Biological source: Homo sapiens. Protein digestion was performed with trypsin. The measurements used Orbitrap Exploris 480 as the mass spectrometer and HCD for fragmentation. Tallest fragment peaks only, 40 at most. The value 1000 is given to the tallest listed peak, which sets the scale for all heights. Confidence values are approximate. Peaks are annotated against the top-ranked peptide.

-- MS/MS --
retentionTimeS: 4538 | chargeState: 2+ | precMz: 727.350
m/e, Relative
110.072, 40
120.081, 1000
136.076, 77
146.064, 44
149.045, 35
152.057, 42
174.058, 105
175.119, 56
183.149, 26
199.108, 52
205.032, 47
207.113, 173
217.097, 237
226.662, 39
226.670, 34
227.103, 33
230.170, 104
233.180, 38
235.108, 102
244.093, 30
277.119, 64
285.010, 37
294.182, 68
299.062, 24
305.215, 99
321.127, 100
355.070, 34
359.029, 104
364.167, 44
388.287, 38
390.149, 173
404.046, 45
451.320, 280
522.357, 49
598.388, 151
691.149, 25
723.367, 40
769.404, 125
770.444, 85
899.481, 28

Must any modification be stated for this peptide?
Yes, report acetylation on the N-terminus and a TMTpro tag on K9.

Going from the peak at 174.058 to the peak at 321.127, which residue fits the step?
The difference is 147.069, which corresponds to phenylalanine (F), residue mass 147.068.

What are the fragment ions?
[(451.32, "y(1)"), (598.39, "y(2)"), (770.44, "y(4)"), (899.48, "y(5)"), (174.06, "b(1)"), (321.13, "b(2)"), (390.15, "b(3)-H2O"), (146.06, "a(1)"), (207.11, "int(FS-CO)"), (217.10, "int(FS-H2O)"), (235.11, "int(FS)"), (277.12, "int(FE)"), (120.08, "imm(F)"), (305.22, "cleaved tag")]

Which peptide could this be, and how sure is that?
[+42.0106]-MFSFEGDFK[+304.2071] (near certain)

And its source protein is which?
Ubiquitin-protein ligase E3C (UBE3C, Q15386), residues 1 to 9.

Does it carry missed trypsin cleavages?
Missed cleavages: none.

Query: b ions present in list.
b1 and b2.